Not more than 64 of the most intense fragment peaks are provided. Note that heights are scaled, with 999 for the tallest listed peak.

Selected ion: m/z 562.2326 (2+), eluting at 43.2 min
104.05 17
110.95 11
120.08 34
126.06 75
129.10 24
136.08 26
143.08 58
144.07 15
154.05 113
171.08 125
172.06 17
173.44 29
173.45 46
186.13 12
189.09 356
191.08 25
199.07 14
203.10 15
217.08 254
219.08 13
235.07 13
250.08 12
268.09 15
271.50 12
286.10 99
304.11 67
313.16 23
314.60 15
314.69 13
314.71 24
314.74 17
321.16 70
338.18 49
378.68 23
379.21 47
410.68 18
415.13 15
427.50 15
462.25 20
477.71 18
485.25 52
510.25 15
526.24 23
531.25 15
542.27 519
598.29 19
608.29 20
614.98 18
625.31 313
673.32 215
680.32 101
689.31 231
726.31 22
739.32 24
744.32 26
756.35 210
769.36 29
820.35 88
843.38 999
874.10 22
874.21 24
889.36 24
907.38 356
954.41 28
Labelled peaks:
338.18: y(2) +RY
485.25: y(3) +F
542.27: y(4) +G
689.31: y(5) +M[+15.9949]
820.35: y(6) +M
410.68: y(6)++
907.38: y(7) +S
217.08: b(2) +SE
304.11: b(3) +S
321.16: y(2)-NH3
625.31: y(5)-CH4SO
756.35: y(6)-CH4SO
378.68: y(6)-CH4SO++
843.38: y(7)-CH4SO
889.36: y(7)-H2O
199.07: b(2)-H2O
286.10: b(3)-H2O
189.09: a(2)
191.08: int(SM-CO)
219.08: int(SM)
104.05: immonium M
120.08: immonium F
136.08: immonium Y
Best match: SESMM[+15.9949]GFRY
Conf.: low, 60%
Not ruled out: SESM[+15.9949]MGFRY [low, 40%]
These differ only in where the modification sits.
Observed mass: 1122.451 Da

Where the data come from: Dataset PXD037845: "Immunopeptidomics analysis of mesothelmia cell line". Sample from Homo sapiens. Data were acquired on peptides that had not been treated with a protease. These spectra were measured on Orbitrap Fusion.